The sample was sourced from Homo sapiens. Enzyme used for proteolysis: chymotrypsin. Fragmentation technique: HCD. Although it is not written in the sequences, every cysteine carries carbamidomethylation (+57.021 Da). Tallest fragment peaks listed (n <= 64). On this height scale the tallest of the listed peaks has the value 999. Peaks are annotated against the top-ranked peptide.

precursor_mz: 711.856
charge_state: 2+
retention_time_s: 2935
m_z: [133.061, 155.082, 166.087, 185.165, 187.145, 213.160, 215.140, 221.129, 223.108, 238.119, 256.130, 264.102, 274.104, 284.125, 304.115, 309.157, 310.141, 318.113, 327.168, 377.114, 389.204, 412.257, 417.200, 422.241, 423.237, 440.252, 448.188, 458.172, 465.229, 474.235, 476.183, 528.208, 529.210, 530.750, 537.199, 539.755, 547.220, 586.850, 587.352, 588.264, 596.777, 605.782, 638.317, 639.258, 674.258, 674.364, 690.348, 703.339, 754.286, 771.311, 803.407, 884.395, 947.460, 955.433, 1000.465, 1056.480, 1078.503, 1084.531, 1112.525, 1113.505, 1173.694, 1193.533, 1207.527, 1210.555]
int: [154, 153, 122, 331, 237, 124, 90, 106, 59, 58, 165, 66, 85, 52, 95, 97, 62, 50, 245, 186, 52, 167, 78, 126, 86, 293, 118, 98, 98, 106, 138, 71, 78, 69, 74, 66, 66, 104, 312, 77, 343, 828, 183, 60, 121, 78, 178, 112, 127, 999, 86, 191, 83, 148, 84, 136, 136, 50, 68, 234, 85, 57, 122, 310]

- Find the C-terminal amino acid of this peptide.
  N = asparagine.

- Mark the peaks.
  y1 +N 133.061
y2 +M 264.102
y5 +EGS 537.199
y6 +H 674.258
y7 +P 771.311
y8 +L 884.395
y9 +A 955.433
y10 +T 1056.480
y11 +G 1113.505
y12 +P 1210.555
y12 2+ 605.782
b2 +LV 213.160
y7-NH3 754.286
y12-NH3 1193.533
y12-H2O 2+ 596.777
a2 185.165
parent-NH3 2+ 703.339
int PG 155.082
int PGT-H2O 238.119
int PGT 256.130
int EGS 274.104
int PGTA 327.168
int PGTAL 440.252
int PHEGSM 639.258

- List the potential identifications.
    LVPGTALPHEGSMN [99%]

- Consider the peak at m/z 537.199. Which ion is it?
  For m/z 537.199, the assignment is y5: the last 5 residues (EGSMN), charge 1+.

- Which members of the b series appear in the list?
  b2.